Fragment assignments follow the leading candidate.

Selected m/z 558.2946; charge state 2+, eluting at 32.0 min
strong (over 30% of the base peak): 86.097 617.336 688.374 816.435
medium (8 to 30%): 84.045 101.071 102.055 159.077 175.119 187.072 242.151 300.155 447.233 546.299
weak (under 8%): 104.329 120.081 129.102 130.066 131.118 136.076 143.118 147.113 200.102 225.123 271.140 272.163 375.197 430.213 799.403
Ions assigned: 175.119 (y(1) +R); 447.233 (y(4) +GNT); 546.299 (y(5) +V); 617.336 (y(6) +A); 688.374 (y(7) +A); 816.435 (y(8) +Q); 187.072 (b(2) +DA); 300.155 (b(3) +I); 799.403 (y(8)-NH3); 159.077 (a(2)); 272.163 (a(3)); 200.102 (internal QA); 242.151 (internal IQ); 271.140 (internal QAA); 84.045 (imm Q-NH3); 86.097 (imm L/I); 101.071 (imm Q)
Best match: DAIQAAVGNTR
Confidence: 0.99
Competing matches: n/a
Modifications: none
Elemental formula: C45H78N16O17
Precursor mass error: +1.4 ppm
Bond coverage: 7 of 10

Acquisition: The biological source of the sample is Microbacterium sp. The sample: strain: HG3. Enzyme used for proteolysis: trypsin. The experiment used Q Exactive HF as its mass spectrometer.